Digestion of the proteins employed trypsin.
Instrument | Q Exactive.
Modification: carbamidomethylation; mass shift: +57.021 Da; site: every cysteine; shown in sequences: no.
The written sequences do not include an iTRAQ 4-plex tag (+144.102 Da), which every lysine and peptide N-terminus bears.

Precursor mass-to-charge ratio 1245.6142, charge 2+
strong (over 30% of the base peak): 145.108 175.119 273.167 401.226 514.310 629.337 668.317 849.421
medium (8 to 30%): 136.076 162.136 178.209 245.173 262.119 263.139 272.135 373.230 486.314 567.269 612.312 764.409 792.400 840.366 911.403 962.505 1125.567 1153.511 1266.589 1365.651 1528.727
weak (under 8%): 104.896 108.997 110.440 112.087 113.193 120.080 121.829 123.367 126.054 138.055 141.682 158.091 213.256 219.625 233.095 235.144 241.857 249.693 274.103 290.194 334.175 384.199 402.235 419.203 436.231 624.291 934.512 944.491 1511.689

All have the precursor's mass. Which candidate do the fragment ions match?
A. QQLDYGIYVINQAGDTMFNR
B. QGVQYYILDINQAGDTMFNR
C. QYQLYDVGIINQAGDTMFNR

(A)
The number of matched b and y ions is 18 for A, 9 for B and 9 for C.

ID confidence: 99%
Labelled peaks: 112.087 imm(R-NH3), 120.080 imm(F), 136.076 imm(Y), 145.108 whole tag, 158.091 y1-NH3+, 175.119 y1+, 233.095 internal TM, 235.144 internal YV-CO, 245.173 a1+, 262.119 internal FN, 263.139 internal YV, 272.135 y2-NH3+, 273.167 b1+, 274.103 internal GDT, 334.175 internal YGI, 373.230 a2+, 384.199 b2-NH3+, 401.226 b2+, 419.203 y3-NH3+, 436.231 y3+, 486.314 a3+, 514.310 b3+, 567.269 y4+, 612.312 b4-NH3+, 629.337 b4+, 668.317 y5+, 764.409 a5+, 792.400 b5+, 840.366 y7+, 849.421 b6+, 911.403 y8+, 934.512 a7+, 944.491 b7-H2O+, 962.505 b7+, 1125.567 b8+, 1153.511 y10+, 1266.589 y11+, 1365.651 y12+, 1511.689 y13-NH3+, 1528.727 y13+